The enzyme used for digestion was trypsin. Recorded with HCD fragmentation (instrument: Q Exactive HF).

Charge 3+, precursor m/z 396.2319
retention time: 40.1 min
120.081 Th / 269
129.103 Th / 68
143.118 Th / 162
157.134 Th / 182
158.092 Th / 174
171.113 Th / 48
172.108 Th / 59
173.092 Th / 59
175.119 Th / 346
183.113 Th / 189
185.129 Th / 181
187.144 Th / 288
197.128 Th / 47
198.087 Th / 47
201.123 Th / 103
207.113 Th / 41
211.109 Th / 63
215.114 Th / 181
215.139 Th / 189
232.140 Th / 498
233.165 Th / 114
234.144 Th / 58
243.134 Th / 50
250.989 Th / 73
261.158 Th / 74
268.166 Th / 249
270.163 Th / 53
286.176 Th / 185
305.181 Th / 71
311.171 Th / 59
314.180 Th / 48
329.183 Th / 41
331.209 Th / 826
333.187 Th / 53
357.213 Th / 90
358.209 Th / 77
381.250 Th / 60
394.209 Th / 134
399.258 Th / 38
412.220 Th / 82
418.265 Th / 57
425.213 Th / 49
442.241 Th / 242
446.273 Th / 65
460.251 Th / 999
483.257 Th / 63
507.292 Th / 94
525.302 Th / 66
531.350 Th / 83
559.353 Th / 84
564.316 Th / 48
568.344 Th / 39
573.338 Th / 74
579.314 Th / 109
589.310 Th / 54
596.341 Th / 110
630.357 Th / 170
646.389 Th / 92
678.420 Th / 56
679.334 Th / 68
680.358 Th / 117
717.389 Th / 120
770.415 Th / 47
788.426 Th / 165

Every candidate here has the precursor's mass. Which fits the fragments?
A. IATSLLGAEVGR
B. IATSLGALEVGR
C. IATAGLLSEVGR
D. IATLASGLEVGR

The answer is D, IATLASGLEVGR. Ion matches (b and y): 6 for A, 7 for B, 7 for C and 11 for D.

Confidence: 99%
Peak identities: 175.119 is y1, 232.140 is y2, 331.209 is y3, 460.251 is y4, 573.338 is y5, 630.357 is y6, 717.389 is y7, 788.426 is y8, 185.129 is b2, 286.176 is b3, 399.258 is b4, 158.092 is y1-NH3, 215.114 is y2-NH3, 314.180 is y3-NH3, 442.241 is y4-H2O, 770.415 is y8-H2O, 268.166 is b3-H2O, 381.250 is b4-H2O, 596.341 is b7-H2O, 157.134 is a2, 143.118 is internal GL-CO, 171.113 is internal GL, 173.092 is internal AT, 187.144 is internal TL-CO, 197.128 is internal TL-H2O, 215.139 is internal TL, 243.134 is internal LE, 329.183 is internal LASG, 357.213 is internal ATLA